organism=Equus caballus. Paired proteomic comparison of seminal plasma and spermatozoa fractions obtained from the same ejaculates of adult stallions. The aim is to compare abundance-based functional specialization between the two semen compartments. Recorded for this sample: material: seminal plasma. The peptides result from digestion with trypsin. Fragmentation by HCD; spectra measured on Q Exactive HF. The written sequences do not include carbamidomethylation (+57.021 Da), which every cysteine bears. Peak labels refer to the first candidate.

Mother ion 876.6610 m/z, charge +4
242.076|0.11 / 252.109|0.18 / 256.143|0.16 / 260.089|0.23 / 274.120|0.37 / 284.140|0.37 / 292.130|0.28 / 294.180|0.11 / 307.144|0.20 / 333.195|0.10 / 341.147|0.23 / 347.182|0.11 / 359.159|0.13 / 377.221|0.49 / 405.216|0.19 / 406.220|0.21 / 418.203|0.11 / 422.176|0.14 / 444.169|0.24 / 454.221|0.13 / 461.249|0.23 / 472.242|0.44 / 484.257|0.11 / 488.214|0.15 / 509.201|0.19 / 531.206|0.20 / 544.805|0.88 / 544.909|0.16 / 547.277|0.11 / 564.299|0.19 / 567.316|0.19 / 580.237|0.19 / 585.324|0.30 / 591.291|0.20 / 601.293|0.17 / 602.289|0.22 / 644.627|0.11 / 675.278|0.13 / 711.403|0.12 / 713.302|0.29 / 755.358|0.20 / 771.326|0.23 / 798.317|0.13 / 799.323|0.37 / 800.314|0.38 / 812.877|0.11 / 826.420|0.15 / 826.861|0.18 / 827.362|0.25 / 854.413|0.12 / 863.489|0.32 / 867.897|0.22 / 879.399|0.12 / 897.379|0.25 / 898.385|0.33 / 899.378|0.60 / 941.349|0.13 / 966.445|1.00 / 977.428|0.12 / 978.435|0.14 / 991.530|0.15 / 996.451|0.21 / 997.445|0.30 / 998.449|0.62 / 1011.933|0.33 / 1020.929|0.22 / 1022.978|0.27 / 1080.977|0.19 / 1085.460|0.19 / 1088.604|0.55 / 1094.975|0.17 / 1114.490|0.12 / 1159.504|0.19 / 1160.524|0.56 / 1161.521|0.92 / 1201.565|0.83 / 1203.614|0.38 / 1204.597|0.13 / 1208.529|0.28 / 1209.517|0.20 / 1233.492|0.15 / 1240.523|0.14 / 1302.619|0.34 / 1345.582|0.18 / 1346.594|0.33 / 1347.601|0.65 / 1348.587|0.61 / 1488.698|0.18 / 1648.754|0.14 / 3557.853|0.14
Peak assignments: y7 at 863.489; y8 +Q at 991.530; y9 +P at 1088.604; y9²⁺ at 544.805; y10 +D at 1203.614; b2 +HN at 252.109; b11 at 1240.523; b14²⁺ +FHQ at 826.861; b17²⁺ +VSD at 977.428; b18²⁺ +S at 1020.929; b21²⁺ +FLD at 1208.529; b3-H2O at 347.182; b18-H2O²⁺ at 1011.933; b19-H2O²⁺ at 1085.460; b14²⁺ M+1 at 827.362
Peptide call: HNLSEDEDTAQFHQVSDSFLDPQFDLS(fo)LLK
Confidence: 0.35
Runners-up: none of these, probability 0.65